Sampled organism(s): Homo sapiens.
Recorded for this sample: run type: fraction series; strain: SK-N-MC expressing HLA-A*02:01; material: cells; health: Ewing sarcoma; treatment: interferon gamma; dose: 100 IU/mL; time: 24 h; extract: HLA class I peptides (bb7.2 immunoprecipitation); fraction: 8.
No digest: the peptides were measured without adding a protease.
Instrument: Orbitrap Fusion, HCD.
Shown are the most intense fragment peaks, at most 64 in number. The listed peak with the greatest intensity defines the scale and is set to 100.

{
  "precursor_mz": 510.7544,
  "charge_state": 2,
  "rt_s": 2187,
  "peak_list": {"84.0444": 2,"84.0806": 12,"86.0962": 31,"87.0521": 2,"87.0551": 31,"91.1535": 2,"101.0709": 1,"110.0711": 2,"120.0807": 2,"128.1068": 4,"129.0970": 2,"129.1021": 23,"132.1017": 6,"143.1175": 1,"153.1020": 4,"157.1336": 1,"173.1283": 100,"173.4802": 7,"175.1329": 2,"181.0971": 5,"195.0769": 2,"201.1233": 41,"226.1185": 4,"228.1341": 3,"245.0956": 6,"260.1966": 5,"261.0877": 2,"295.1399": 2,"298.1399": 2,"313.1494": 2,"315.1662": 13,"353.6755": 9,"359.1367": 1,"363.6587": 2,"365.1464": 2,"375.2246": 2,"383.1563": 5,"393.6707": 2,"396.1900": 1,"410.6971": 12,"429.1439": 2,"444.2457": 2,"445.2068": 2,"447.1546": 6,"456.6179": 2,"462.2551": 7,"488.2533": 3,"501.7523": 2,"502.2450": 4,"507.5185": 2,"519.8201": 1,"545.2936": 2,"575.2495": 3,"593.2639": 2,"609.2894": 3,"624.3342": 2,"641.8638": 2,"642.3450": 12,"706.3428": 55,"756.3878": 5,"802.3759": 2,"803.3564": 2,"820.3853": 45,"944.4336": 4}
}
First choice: SLNPM[Oxidation]SDKL
Match probability: 99%
Not ruled out: -
Elemental formula: C42H73N11O16S; Calculated monoisotopic mass: 1019.4957 Da; Precursor mass error: -1.5 ppm; Share of listed intensity explained: 80%; Backbone bonds with an ion: 7 of 8; Protein: DIS3-like exonuclease 2 (DIS3L2, Q8IYB7); Protein positions: 454-462; Observed mass: 1019.494 Da; Residues the ladder does not order: S1-L2
Peak identities: y1+ 132.10; y2+ 260.20; y3+ 375.22; y4+ 462.26; y5+ 609.29; y6+ 706.34; y6++ 353.68; y7+ 820.39; y7++ 410.70; b2+ 201.12; b3+ 315.17; b8++ 445.21; y4-H2O+ 444.25; y5-CH4SO+ 545.29; y6-CH4SO+ 642.35; y7-CH4SO+ 756.39; y7-H2O+ 802.38; y7-NH3+ 803.36; b3-NH3+ 298.14; a2+ 173.13; precursor-H2O++ 501.75; precursor-NH3++ 502.25; internal LN 228.13; internal PM[Oxidation] 245.10; internal NPM[Oxidation] 359.14; internal PM[Oxidation]SD 447.15; internal PM[Oxidation]SDK 575.25; immonium K-NH3 84.08; immonium L/I 86.10; immonium N 87.06